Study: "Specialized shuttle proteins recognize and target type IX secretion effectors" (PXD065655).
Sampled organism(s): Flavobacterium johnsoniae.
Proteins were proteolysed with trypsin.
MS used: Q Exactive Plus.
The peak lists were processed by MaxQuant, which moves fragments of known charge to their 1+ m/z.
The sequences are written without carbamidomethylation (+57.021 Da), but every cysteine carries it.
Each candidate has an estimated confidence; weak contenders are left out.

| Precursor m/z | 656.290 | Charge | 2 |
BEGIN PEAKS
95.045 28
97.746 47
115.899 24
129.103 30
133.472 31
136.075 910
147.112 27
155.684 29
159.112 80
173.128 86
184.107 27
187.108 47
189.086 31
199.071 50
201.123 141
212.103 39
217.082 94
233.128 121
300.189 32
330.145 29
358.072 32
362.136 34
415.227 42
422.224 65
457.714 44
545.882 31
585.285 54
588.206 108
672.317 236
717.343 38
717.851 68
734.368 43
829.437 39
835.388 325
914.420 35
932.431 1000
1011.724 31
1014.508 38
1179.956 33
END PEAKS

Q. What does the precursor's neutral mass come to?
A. Multiplying (m/z − 1.00728) by 2 gives a neutral mass of 1310.565 Da.

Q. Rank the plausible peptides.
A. ESYPYSYSTSK
Confidence in the match: almost certain

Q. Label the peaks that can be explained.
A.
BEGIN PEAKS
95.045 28 ?
97.746 47 ?
115.899 24 ?
129.103 30 y1-18
133.472 31 ?
136.075 910 imm(Y)
147.112 27 y1
155.684 29 ?
159.112 80 ?
173.128 86 ?
184.107 27 ?
187.108 47 ?
189.086 31 a2
199.071 50 b2-18
201.123 141 ?
212.103 39 ?
217.082 94 b2
233.128 121 ?
300.189 32 ?
330.145 29 ?
358.072 32 ?
362.136 34 b3-18
415.227 42 ?
422.224 65 y4
457.714 44 y8-18^2
545.882 31 ?
585.285 54 y5
588.206 108 ?
672.317 236 y6
717.343 38 ?
717.851 68 ?
734.368 43 ?
829.437 39 ?
835.388 325 y7
914.420 35 y8-18
932.431 1000 y8
1011.724 31 ?
1014.508 38 ?
1179.956 33 ?
END PEAKS